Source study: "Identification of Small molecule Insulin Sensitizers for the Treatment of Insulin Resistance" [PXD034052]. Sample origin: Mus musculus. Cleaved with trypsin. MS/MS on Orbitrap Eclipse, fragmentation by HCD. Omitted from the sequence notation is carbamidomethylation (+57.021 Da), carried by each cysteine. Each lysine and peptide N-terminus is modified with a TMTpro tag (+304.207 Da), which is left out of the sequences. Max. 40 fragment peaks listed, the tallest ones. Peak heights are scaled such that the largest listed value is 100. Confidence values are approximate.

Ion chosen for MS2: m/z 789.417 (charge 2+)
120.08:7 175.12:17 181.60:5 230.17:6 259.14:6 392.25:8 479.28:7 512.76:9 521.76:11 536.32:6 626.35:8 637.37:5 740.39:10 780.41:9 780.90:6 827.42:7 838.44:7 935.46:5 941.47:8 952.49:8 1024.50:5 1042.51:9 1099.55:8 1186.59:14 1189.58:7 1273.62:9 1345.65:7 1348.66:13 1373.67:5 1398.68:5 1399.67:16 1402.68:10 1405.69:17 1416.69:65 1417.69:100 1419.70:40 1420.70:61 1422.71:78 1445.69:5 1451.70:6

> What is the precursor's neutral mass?
The value is 1576.819 Da, the product of (m/z − 1.00728) and 2.

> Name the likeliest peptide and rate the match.
SSFNSNTFLTR (high, 99%)

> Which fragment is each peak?
  120.08 imm F
  175.12 y1
  259.14 y2-NH3
  392.25 b1
  479.28 b2
  536.32 y4
  626.35 b3
  637.37 y5
  740.39 b4
  780.41 prec-H2O++
  780.90 prec-NH3++
  827.42 b5
  838.44 y7
  935.46 y8-NH3
  941.47 b6
  952.49 y8
  1024.50 b7-H2O
  1042.51 b7
  1099.55 y9
  1186.59 y10
  1189.58 b8

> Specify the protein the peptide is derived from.
Ran GTPase-activating protein 1 (Rangap1, P46061), residues 507 to 517.